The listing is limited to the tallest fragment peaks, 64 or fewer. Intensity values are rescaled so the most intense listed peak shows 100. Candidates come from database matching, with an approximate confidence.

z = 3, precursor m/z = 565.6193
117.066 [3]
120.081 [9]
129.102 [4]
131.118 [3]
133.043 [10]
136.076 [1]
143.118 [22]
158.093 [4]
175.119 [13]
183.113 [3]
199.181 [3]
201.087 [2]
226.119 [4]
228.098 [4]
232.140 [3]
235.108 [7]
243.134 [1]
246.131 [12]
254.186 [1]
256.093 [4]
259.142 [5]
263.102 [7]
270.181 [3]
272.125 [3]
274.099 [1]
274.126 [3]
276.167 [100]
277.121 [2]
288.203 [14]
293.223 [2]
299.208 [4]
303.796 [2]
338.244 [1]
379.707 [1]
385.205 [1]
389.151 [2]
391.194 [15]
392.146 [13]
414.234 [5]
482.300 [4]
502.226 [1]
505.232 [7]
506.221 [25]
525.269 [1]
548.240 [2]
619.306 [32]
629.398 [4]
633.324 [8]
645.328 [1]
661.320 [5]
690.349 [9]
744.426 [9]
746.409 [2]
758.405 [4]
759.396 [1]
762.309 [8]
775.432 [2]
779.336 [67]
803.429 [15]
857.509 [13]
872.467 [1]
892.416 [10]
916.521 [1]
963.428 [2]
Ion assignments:
- y1 +R, 175.119
- y2 +T, 276.167
- y3 +D, 391.194
- y4 +D, 506.221
- y5 +L, 619.306
- y6 +C[Carbamidomethyl], 779.336
- y7 +L, 892.416
- b2 +[Carbamidomethyl]-LK, 299.208
- b3 +D, 414.234
- b5 +FE, 690.349
- b6 +L, 803.429
- b7 +L, 916.521
- y1-NH3, 158.093
- y2-NH3, 259.142
- y6-NH3, 762.309
- a1, 143.118
- a6, 775.432
- int DF-CO, 235.108
- int EL, 243.134
- int DF, 263.102
- int C[Carbamidomethyl]LD, 389.151
- int DFE, 392.146
- int DFEL, 505.232
- F immonium, 120.081
- C(cam) immonium, 133.043
Proposed peptide: [Carbamidomethyl]-LKDFELLC[Carbamidomethyl]LDDTR
Conf.: moderate
Other contenders: none close
Precursor neutral mass: 1693.836 Da

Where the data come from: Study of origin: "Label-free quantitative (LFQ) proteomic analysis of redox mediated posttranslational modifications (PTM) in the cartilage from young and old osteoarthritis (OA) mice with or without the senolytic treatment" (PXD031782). Sampled organism(s): Mus musculus. Experimental condition: strain: C57BL/6; material: knee joint cartilage; health: osteoarthritis (anterior cruciate ligament transection). Protein cleavage by trypsin. Instrument used: Q Exactive HF.